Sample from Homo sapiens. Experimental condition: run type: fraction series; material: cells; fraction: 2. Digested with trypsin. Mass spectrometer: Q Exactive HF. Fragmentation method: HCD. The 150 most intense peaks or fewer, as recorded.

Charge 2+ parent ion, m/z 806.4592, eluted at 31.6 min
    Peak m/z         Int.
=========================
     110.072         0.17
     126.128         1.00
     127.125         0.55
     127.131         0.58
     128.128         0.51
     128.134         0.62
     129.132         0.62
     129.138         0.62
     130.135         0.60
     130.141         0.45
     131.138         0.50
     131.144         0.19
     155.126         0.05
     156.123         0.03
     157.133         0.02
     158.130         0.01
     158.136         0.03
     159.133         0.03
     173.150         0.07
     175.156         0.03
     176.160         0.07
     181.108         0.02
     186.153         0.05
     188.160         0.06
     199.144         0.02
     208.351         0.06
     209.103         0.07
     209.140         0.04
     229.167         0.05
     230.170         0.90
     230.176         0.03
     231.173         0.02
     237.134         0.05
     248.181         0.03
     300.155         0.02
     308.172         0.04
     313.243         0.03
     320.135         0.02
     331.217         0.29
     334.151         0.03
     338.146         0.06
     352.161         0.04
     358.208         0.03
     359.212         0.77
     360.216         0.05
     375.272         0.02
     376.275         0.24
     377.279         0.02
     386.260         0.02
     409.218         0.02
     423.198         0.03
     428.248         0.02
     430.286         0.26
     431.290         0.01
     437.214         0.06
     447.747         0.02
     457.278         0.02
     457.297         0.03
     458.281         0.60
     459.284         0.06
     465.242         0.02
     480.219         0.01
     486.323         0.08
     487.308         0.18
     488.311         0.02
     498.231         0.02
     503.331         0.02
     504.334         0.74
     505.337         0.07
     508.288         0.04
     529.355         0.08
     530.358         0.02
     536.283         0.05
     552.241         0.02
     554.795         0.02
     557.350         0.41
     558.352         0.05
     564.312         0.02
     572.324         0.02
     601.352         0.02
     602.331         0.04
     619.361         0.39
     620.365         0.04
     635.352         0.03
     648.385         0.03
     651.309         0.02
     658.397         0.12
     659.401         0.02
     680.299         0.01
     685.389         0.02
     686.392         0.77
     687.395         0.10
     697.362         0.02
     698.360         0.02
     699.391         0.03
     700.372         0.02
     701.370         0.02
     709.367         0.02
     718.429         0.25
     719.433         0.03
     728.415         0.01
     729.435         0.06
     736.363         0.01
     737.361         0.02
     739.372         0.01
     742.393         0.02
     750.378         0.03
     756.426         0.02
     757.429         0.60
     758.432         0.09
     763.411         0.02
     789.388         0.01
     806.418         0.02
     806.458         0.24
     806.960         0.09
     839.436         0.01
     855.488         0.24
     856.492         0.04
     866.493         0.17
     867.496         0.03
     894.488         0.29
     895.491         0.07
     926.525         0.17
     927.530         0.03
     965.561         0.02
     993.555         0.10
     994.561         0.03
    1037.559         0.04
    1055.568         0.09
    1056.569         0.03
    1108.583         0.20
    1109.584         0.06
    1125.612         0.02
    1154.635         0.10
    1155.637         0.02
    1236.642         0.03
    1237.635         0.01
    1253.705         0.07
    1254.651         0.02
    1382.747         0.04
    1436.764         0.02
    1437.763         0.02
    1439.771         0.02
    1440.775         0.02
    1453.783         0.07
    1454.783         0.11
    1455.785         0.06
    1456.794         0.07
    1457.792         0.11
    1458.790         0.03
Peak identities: 376.275 y1+, 504.334 y2+, 619.361 y3+, 718.429 y4+, 855.488 y5+, 428.248 y5++, 926.525 y6+, 1055.568 y7+, 1154.635 y8+, 1253.705 y9+, 359.212 b1+, 458.281 b2+, 557.350 b3+, 686.392 b4+, 757.429 b5+, 894.488 b6+, 447.747 b6++, 993.555 b7+, 1108.583 b8+, 554.795 b8++, 1236.642 b9+, 486.323 y2-H2O+, 487.308 y2-NH3+, 601.352 y3-H2O+, 602.331 y3-NH3+, 1037.559 y7-H2O+, 331.217 a1+, 430.286 a2+, 529.355 a3+, 658.397 a4+, 729.435 a5+, 866.493 a6+, 965.561 a7+, 806.458 p++, 181.108 internal AH-CO, 199.144 internal VV, 209.103 internal AH, 209.140 internal HV-CO, 237.134 internal HV, 300.155 internal VEA, 308.172 internal AHV, 320.135 internal EAH-H2O, 338.146 internal EAH, 352.161 internal HVD, 423.198 internal AHVD, 437.214 internal VEAH, 480.219 internal HVDQ, 110.072 immonium H, 230.170 intact tag, 126.128 tag reporter, 127.125 tag reporter, 127.131 tag reporter, 128.128 tag reporter, 128.134 tag reporter, 129.132 tag reporter, 129.138 tag reporter, 130.135 tag reporter, 130.141 tag reporter, 131.138 tag reporter, 131.144 tag reporter, 231.173 intact tag M+1, 360.216 b1+ M+1, 377.279 y1+ M+1, 431.290 a2+ M+1, 459.284 b2+ M+1, 488.311 y2-NH3+ M+1, 505.337 y2+ M+1, 530.358 a3+ M+1, 558.352 b3+ M+1, 620.365 y3+ M+1, 659.401 a4+ M+1, 687.395 b4+ M+1, 719.433 y4+ M+1, 758.432 b5+ M+1, 806.960 p++ M+1, 856.492 y5+ M+1, 867.496 a6+ M+1, 895.491 b6+ M+1, 927.530 y6+ M+1, 994.561 b7+ M+1, 1056.569 y7+ M+1, 1109.584 b8+ M+1, 1155.637 y8+ M+1, 1237.635 b9+ M+1
ID: (+229.16)-EVVEAHVDQK(+229.16) (0.99)
Formula: C65[13C]8H120N16[15N]2O22
Precursor error: +0.3 ppm
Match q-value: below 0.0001
Protein: Glutamine amidotransferase-like class 1 domain-containing protein 3, mitochondrial (GATD3, P0DPI2)
Species: Homo sapiens
Stretches of unproven order: none